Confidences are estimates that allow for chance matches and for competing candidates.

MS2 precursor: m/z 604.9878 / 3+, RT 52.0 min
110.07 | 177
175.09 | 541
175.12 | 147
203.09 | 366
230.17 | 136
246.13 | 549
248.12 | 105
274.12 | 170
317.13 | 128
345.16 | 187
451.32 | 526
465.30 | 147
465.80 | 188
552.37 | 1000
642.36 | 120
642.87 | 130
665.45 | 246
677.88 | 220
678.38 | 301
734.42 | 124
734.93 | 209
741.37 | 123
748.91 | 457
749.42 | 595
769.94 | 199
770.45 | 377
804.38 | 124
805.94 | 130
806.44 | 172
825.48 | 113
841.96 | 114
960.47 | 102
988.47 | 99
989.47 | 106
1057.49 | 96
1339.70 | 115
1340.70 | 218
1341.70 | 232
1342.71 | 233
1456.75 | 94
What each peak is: y1+ 451.32; y2+ 552.37; y3+ 665.45; y4+ 825.48; y10++ 748.91; y11++ 805.94; b2+ 203.09; b3+ 317.13; b9+ 988.47; a2+ 175.09; a9+ 960.47; y10++ M+1 749.42; y11++ M+1 806.44; b9+ M+1 989.47
Best hit: MANPARSPYC[+57.0215]ITK[+304.2071]
Confidence: confident
PTMs: carbamidomethylation on C10 and a TMTpro tag on K13; Chemical formula: C72[13C]7H130N20[15N]2O22S2; Monoisotopic mass: 1811.9347 Da; Precursor error: +3.8 ppm; Bond coverage: 6 of 12; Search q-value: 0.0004; Taxon: Mus musculus; Precursor neutral mass: 1811.942 Da; Order taken from the database: M1-A2, P4-Y9

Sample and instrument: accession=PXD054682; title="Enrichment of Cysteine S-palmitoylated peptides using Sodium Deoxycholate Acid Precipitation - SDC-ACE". Organisms in this study: Acyrthosiphon pisum and Mus musculus. Experimental condition: material: tissue membrane protein fraction (pooled TMT mix of six tissues); tmt channels: kidney, heart, brain, liver, brown adipose tissue, white adipose tissue (2 replicates each), tissue mixture; extract: SDC-ACE enriched de-palmitoylated peptides; method: TMTpro labelling, high pH RP fractionation, Orbitrap Exploris 480, HCD; fraction: high pH fraction 05. The proteins underwent trypsin digestion. Note that fragmentation was by HCD.